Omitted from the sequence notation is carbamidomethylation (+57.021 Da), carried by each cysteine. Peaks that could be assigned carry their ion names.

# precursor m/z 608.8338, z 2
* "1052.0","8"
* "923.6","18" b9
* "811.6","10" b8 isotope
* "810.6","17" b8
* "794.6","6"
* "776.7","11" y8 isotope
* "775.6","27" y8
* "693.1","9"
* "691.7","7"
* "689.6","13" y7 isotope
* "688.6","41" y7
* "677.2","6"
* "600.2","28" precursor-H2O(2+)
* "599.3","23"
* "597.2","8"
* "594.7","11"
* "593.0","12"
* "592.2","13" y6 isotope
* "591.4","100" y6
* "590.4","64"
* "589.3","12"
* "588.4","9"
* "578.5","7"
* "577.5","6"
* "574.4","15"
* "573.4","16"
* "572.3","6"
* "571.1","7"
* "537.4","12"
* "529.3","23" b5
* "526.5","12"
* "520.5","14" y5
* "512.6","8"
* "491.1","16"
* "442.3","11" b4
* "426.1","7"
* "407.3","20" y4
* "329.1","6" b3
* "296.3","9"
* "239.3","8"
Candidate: DVNLSPAILGAF
Conf.: very strong, 99%
Precursor error: +2.6 ppm; Specificity: one end was not made by the enzyme

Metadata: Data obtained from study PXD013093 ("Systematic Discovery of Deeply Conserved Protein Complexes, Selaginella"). Species of origin: Selaginella moellendorffii. Sample conditions: run type: fraction series; material: green tissue; extract: native protein extract, size exclusion chromatography; fraction: SEC fraction 30. Proteolysis was carried out with trypsin. Instrument for these spectra: Orbitrap Fusion Lumos. Fragment m/z values are accurate only to about 0.5.